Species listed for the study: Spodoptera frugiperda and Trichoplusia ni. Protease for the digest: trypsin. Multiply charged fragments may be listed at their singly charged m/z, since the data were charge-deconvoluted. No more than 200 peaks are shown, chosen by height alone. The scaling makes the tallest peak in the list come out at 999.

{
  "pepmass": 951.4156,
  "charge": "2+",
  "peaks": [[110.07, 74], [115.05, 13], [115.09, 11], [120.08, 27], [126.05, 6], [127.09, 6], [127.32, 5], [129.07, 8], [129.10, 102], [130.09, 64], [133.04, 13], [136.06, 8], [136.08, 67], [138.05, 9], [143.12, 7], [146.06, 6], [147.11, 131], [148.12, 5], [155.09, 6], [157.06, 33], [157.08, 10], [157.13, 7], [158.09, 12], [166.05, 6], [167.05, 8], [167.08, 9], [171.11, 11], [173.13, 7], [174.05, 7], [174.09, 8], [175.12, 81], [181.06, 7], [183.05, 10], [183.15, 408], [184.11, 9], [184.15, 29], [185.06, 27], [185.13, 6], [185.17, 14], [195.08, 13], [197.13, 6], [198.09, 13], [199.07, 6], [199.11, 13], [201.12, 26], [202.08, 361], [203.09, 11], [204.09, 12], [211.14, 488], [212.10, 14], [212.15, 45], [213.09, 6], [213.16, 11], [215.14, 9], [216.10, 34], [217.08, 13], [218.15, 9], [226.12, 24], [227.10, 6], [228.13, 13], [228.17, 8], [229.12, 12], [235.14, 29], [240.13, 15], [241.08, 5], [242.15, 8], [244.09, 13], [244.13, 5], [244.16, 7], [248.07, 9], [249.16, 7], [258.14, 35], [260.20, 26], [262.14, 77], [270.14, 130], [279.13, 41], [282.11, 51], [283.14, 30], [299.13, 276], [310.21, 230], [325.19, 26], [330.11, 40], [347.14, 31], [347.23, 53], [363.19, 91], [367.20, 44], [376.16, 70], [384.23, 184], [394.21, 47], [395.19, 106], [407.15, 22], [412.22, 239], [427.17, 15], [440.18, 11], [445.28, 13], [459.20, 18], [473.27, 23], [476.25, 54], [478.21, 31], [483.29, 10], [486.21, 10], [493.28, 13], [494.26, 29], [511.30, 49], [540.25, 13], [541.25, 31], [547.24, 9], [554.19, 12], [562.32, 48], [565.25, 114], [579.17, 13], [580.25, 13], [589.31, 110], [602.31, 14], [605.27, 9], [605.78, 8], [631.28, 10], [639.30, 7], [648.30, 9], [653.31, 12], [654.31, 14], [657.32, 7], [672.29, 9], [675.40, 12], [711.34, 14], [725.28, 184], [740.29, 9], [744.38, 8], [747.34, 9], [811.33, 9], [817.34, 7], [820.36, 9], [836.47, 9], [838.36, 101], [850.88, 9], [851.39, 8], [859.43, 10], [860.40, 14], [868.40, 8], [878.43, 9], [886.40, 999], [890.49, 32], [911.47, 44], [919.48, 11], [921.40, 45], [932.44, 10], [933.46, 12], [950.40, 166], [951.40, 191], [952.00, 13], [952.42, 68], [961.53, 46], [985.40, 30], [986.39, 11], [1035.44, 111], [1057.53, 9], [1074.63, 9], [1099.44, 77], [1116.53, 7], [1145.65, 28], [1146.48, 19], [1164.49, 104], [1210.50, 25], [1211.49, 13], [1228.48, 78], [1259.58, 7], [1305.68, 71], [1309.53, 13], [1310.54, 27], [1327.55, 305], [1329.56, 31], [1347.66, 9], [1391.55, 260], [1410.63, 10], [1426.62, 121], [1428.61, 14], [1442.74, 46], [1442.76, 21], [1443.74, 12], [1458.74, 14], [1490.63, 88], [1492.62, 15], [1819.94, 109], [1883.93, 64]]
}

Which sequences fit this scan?
SNPLVYENM[+15.9949]LC[+57.0215]SDTDK
Probability correct: 99%

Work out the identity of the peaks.
y1 +K (147.11), y2 +D (262.14), y3 +T (363.19), y4 +D (478.21), y5 +S (565.25), y6 +C[+57.0215] (725.28), y7 +L (838.36), y8 +M[+15.9949] (985.40), y9 +N (1099.44), y10 +E (1228.48), y11 +Y (1391.55), y12 +V (1490.63), y14^2+ +PL (850.88), b2 +SN (202.08), b3 +P (299.13), b4 +L (412.22), b5 +V (511.30), y1-H2O (129.10), y1-NH3 (130.09), y2-H2O (244.13), y5-H2O (547.24), y7-H2O (820.36), y8-CH4SO (921.40), y9-CH4SO (1035.44), y11-CH4SO (1327.55), y12-CH4SO (1426.62), b2-NH3 (185.06), b3-NH3 (282.11), b4-H2O (394.21), b4-NH3 (395.19), b5-H2O (493.28), b5-NH3 (494.26), b6-NH3 (657.32), a2 (174.09), a4 (384.23), a5 (483.29), internal PLV (310.21), internal NPL (325.19), internal YEN (407.15), internal PLVY (473.27), internal YENM[+15.9949] (554.19), internal PLVYE (602.31), immonium C(cam) (133.04), immonium Y (136.08), y1 M+1 (148.12), b2 M+1 (203.09), y14^2+ M+1 (851.39)

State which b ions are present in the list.
b2, b3, b4 and b5.

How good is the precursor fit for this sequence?
Calculated m/z: 951.4164; error: -0.9 ppm.